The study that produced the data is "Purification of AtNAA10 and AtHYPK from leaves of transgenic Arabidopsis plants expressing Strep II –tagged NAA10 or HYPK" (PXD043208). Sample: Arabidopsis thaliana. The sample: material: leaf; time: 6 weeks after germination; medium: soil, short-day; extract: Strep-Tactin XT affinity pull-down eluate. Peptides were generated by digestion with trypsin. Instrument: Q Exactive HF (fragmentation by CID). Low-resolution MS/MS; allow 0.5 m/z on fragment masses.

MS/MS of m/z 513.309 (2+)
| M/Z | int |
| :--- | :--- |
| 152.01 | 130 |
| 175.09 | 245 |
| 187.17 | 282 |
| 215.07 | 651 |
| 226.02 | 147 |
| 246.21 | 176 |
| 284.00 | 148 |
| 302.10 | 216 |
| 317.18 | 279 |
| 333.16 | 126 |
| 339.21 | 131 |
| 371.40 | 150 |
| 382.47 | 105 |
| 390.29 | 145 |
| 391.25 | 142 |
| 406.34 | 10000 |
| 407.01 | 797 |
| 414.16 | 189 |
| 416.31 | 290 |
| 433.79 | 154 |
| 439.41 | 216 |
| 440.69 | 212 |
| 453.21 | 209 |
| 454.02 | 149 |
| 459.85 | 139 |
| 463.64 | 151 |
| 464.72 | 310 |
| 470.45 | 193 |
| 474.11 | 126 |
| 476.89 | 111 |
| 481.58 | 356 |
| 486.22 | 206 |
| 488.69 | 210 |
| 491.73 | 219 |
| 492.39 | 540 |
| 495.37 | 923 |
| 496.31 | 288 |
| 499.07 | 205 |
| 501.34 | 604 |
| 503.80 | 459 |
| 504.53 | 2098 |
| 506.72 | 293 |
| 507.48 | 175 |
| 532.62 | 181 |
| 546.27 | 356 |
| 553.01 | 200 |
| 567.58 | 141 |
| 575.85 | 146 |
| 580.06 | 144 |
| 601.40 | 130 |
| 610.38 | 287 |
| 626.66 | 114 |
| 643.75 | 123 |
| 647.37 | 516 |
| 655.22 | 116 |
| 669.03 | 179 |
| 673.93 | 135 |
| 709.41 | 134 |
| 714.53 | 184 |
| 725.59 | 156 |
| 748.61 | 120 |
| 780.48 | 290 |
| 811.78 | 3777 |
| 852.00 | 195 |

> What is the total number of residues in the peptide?
Its length is 10 residues.

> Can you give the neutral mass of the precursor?
(m/z − 1.00728) × 2 = 1024.603 Da.

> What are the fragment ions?
175.09  y1
416.31  y4
406.34  y8++
215.07  b2
610.38  b6
780.48  b8
187.17  a2
504.53  parent-H2O++

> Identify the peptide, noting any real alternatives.
LTPIQGAVAR
Chance of being right: 0.98
Close rivals: none close

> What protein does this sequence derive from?
Pollen Ole e 1 allergen and extensin family protein (C24_LOCUS11121, A0A5S9X8L7), residues 51 to 60; the same sequence is also encoded elsewhere (other genes: 4).

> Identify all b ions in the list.
b2, b6 and b8.

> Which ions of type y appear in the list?
y1, y4 and y8.

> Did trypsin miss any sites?
Zero.